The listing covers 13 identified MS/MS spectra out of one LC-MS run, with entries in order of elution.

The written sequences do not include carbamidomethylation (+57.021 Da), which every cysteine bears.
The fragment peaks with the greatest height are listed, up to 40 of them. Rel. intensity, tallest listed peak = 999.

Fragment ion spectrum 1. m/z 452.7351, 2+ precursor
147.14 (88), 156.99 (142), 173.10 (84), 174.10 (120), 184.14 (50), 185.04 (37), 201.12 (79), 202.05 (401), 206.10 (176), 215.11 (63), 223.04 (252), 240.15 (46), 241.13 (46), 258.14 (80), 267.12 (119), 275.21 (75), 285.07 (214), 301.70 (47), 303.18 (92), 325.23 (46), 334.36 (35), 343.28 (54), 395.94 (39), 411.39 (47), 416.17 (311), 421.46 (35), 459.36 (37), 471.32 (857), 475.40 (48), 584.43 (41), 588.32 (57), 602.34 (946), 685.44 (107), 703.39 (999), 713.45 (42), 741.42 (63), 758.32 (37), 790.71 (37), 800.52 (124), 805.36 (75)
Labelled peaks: 147.14 [y1+], 471.32 [y4+], 602.34 [y5+], 301.70 [y5++], 703.39 [y6+], 395.94 [y7++], 202.05 [b2+], 303.18 [b3+], 758.32 [b7+], 258.14 [y2-NH3+], 584.43 [y5-H2O+], 685.44 [y6-H2O+], 184.14 [b2-H2O+], 285.07 [b3-H2O+], 416.17 [b4-H2O+], 741.42 [b7-NH3+], 174.10 [a2+]
Matches:
  NSTMPVQK, 99%
Modified residues: none
Mass error: +8.0 ppm
Protein: Heat shock 70 kDa protein (CGC20_5105, A0A3S7WZX1)
Precursor neutral mass: 903.456 Da

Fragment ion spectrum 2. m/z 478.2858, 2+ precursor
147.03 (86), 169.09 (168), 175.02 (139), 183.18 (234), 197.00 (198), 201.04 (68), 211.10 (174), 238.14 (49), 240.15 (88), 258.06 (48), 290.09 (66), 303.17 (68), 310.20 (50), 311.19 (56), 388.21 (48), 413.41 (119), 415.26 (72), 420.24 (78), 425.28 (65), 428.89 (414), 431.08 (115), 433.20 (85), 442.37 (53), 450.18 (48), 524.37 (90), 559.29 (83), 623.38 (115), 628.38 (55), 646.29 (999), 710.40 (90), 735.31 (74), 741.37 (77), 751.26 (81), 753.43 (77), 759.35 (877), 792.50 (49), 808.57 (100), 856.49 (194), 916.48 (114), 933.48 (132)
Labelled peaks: 147.03 [y1+], 303.17 [y3+], 431.08 [y4+], 559.29 [y5+], 646.29 [y6+], 759.35 [y7+], 856.49 [y8+], 428.89 [y8++], 197.00 [b2+], 310.20 [b3+], 710.40 [b7+], 628.38 [y6-H2O+], 741.37 [y7-H2O+], 792.50 [b8-NH3+], 169.09 [a2+]
Matches:
  VPLSQQGVK, 99%
Modified residues: none
Mass error: +7.5 ppm
Protein: 3-oxo-5-alpha-steroid 4-dehydrogenase family protein (CGC20_26380, A0A3Q8INK5)
Precursor neutral mass: 954.557 Da

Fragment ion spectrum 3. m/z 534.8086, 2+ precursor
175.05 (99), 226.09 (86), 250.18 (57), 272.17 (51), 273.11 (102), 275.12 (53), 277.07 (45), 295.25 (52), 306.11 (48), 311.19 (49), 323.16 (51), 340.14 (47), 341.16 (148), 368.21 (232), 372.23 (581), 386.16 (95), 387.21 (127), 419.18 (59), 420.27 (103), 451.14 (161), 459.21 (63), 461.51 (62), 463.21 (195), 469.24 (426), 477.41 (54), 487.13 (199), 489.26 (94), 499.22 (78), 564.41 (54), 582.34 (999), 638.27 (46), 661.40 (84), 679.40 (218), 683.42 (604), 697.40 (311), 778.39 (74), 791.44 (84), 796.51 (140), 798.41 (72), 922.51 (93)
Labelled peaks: 275.12 [y2+], 372.23 [y3+], 582.34 [y5+], 683.42 [y6+], 796.51 [y7+], 499.22 [y10++], 273.11 [b4+], 386.16 [b5+], 487.13 [b6+], 697.40 [b8+], 922.51 [b10+], 564.41 [y5-H2O+], 368.21 [b5-H2O+], 469.24 [b6-H2O+], 679.40 [b8-H2O+], 459.21 [a6+]
Matches:
  AGGSLTPLPQK, 99%
Modified residues: none
Mass error: +4.8 ppm
Protein: Alanine--tRNA ligase (CGC20_16100, A0A3Q8ICG8)
Precursor neutral mass: 1067.603 Da

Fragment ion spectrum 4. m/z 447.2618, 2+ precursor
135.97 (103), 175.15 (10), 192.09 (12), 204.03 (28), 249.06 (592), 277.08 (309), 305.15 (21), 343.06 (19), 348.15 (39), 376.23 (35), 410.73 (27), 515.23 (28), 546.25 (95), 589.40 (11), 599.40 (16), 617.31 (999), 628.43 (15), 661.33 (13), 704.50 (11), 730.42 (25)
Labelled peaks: 305.15 [y3+], 376.23 [y4+], 546.25 [y6+], 617.31 [y7+], 730.42 [y8+], 277.08 [b2+], 348.15 [b3+], 589.40 [b6+], 249.06 [a2+]
Matches:
  YIAGLAGTK, 99%
Modified residues: none
Mass error: +8.1 ppm
Precursor neutral mass: 892.509 Da

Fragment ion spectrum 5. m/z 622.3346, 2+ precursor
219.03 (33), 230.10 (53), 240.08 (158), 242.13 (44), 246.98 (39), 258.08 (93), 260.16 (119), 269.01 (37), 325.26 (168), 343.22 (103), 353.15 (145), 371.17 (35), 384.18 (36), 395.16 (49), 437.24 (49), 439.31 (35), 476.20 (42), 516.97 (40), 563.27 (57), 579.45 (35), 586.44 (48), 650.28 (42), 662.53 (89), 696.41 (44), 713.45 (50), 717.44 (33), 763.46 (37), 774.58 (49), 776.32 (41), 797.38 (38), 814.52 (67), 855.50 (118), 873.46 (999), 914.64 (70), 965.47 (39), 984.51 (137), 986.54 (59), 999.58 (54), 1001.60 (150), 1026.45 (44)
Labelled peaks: 260.16 [y2+], 662.53 [y6+], 776.32 [y7+], 873.46 [y8+], 437.24 [y8++], 986.54 [y9+], 258.08 [b3+], 371.17 [b4+], 984.51 [b10+], 242.13 [y2-H2O+], 855.50 [y8-H2O+], 240.08 [b3-H2O+], 353.15 [b4-H2O+], 230.10 [a3+], 343.22 [a4+]
Matches:
  LGSLPNGTEDIK, 90%
Modified residues: none
Mass error: +7.3 ppm
Protein: Protein kinase A catalytic subunit (CGC20_39235, A0A3Q8IB30)
Precursor neutral mass: 1242.655 Da

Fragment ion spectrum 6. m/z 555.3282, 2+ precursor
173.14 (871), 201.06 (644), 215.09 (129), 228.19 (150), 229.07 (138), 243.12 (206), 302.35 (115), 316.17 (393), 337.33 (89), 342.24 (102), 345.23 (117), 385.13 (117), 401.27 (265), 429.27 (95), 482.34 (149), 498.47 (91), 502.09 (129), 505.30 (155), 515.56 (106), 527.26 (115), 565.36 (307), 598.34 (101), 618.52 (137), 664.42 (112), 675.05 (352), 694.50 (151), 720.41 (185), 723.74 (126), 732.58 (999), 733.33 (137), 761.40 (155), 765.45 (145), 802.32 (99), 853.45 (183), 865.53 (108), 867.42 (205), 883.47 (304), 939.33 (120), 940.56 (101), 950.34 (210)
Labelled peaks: 482.34 [y4+], 694.50 [y6+], 939.33 [y9+], 345.23 [b4+ or y3+], 765.45 [y7+ or b8+]
Matches:
  GLSSAVIHGLR, 90%
Modified residues: none
Mass error: +5.9 ppm
Protein: Dolichol-phosphate mannosyltransferase subunit 1 (CGC20_29795, A0A3Q8IGV1)
Precursor neutral mass: 1108.642 Da

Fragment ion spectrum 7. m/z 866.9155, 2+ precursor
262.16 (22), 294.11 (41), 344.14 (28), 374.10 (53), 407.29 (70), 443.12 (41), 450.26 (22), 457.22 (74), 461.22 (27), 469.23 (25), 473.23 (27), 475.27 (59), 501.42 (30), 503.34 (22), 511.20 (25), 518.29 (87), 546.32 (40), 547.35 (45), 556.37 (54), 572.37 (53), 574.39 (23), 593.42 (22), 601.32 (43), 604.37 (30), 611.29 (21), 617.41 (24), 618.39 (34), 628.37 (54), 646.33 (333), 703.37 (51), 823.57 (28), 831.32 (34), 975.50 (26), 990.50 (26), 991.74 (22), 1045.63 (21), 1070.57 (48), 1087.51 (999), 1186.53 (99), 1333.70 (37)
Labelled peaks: 262.16 [y2+], 990.50 [y9+], 1087.51 [y10+], 1186.53 [y11+], 1333.70 [y12+], 547.35 [b5+], 646.33 [b6+], 1070.57 [y10-NH3+], 628.37 [b6-H2O+], 618.39 [a6+]
Matches:
  GDQVFVPGNDEEALSR, 90%
Modified residues: none
Mass error: +5.8 ppm
Protein: fumarate hydratase (CGC20_11625, A0A3S7WY69)
Precursor neutral mass: 1731.816 Da

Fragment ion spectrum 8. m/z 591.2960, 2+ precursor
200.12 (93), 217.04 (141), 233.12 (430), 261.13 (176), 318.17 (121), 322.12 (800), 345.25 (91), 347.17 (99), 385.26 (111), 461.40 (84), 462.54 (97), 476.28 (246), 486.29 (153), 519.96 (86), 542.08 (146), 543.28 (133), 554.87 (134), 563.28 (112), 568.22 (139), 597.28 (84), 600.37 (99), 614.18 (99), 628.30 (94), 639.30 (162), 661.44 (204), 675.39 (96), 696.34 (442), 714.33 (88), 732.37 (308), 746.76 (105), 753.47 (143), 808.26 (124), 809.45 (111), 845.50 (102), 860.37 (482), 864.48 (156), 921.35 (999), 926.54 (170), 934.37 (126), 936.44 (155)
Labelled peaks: 322.12 [y2+], 568.22 [y4+], 639.30 [y5+], 696.34 [y6+], 864.48 [y8+], 921.35 [y9+], 461.40 [y9++], 261.13 [b2+], 318.17 [b3+], 486.29 [b5+], 614.18 [b7+], 860.37 [b9+], 233.12 [a2+]
Matches:
  LFGPAGAMDFR, 99%
Modified residues: none
Mass error: +6.4 ppm
Precursor neutral mass: 1180.577 Da

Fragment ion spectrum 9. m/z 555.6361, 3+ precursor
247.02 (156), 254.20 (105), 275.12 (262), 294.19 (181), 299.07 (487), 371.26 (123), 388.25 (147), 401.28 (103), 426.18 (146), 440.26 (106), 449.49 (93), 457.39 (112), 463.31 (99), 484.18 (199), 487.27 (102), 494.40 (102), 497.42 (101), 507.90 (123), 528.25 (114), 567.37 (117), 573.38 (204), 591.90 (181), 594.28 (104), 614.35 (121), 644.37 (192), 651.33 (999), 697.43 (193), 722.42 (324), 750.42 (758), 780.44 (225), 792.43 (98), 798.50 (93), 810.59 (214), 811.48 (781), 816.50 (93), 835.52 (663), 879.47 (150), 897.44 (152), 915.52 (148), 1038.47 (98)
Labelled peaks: 594.28 [y5+], 651.33 [y6+], 750.42 [y7+], 614.35 [b6+], 816.50 [b8+], 915.52 [b9+], 507.90 [b10++], 426.18 [b4-H2O+], 484.18 [b5-NH3+], 697.43 [b7-H2O+], 897.44 [b9-H2O+]
Matches:
  ETVNGLTTVVGQTFAK, 90%
Modified residues: none
Mass error: +5.0 ppm
Precursor neutral mass: 1663.886 Da

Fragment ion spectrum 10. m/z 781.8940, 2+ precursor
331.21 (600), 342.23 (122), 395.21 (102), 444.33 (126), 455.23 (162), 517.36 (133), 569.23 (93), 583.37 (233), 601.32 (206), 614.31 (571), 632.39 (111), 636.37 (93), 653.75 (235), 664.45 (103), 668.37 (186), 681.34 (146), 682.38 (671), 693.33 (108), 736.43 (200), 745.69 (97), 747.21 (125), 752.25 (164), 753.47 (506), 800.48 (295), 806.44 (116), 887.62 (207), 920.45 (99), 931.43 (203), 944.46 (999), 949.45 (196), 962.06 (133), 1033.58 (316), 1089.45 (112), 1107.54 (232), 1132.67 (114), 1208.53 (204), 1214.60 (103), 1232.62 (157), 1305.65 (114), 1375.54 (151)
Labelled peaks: 331.21 [y3+], 517.36 [y4+], 614.31 [y5+], 800.48 [y6+], 444.33 [y7++], 944.46 [y8+], 1107.54 [y9+], 1208.53 [y10+], 1305.65 [y11+], 949.45 [b9+], 1232.62 [b11+], 1089.45 [y9-H2O+], 601.32 [b6-H2O+], 931.43 [b9-H2O+], 1214.60 [b11-H2O+]
Matches:
  LGSPTYGSWPWPSK, 99%
Modified residues: none
Mass error: +10.8 ppm
Protein: Hypothetical_protein_conserved (CGC21_19590, A0A3S7X509)
Precursor neutral mass: 1561.773 Da

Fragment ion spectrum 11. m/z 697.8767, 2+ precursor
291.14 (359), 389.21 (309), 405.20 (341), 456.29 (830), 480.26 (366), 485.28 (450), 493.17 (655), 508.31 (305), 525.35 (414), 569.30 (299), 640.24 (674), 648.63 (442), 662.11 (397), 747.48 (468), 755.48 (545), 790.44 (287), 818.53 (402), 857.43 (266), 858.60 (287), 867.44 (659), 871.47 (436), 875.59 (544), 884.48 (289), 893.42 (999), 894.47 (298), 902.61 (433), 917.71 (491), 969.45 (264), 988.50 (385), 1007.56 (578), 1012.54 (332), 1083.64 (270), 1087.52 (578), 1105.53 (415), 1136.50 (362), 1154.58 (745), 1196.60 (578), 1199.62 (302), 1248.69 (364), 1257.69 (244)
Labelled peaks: 493.17 [y4+], 640.24 [y5+], 867.44 [y7+], 1196.60 [y10+], 648.63 [y11++], 755.48 [b7+], 902.61 [b8+], 1248.69 [b11+], 884.48 [b8-H2O+]
Matches:
  VVDTLNLFSQMK, 99%
Modified residues: none
Mass error: +8.1 ppm
Precursor neutral mass: 1393.739 Da

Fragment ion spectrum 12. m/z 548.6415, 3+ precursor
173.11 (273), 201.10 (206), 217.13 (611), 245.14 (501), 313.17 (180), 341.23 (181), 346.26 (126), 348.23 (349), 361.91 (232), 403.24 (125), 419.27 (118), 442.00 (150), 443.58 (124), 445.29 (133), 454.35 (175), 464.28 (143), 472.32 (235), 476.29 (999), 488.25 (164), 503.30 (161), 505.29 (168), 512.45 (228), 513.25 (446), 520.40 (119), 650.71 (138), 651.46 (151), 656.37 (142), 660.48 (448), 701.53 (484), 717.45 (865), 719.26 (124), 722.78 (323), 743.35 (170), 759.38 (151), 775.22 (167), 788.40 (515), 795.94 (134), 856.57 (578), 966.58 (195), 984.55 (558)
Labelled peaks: 348.23 [y3+], 476.29 [y4+], 660.48 [y6+], 717.45 [y7+], 788.40 [y8+], 722.78 [y15++], 201.10 [b2+], 472.32 [b5+], 743.35 [b8+], 856.57 [b9+], 464.28 [b10++], 984.55 [b11+], 217.13 [y2-NH3+], 341.23 [b4-H2O+], 454.35 [b5-H2O+], 966.58 [b11-H2O+], 173.11 [a2+]
Matches:
  SLSALGDVIAGLAQNSK, 99%
Modified residues: none
Mass error: +8.3 ppm
Precursor neutral mass: 1642.903 Da

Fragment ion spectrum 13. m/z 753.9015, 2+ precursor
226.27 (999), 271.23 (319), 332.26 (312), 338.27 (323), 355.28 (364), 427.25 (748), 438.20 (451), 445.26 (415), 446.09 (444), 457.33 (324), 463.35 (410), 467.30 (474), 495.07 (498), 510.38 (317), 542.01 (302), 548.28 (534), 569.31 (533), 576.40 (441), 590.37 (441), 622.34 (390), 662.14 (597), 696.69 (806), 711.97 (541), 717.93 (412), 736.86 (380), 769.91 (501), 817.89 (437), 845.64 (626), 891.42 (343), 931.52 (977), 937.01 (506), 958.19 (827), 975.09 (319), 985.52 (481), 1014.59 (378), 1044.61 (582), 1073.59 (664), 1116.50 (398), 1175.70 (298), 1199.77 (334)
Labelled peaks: 931.52 [y8+], 1044.61 [y9+], 1175.70 [y10+], 332.26 [b3+], 463.35 [b4+], 576.40 [b5+], 355.28 [y3-H2O+], 445.26 [b4-H2O+]
Matches:
  LMSMLDDLQSLLK, 90%
Modified residues: none
Mass error: +3.4 ppm
Precursor neutral mass: 1505.788 Da

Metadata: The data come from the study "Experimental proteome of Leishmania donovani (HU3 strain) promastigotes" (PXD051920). organism=Leishmania donovani. Deep proteome profiling of Leishmania donovani HU3 promastigotes used for proteogenomic re-annotation of the genome, including new protein-coding genes, N-terminal extensions and post-translational modifications. A single cultured sample was digested by different procedures (S-Trap or in-gel, trypsin or chymotrypsin) and analysed by LC-MS/MS; there are no experimental groups. Recorded for this sample: strain: HU3; material: promastigote cells; time: mid-logarithmic growth phase; medium: RPMI with 10% fetal bovine serum and hemin. Proteins were proteolysed with trypsin. Mass spectrometer: LTQ Orbitrap Velos. Low-resolution MS/MS; allow 0.5 m/z on fragment masses.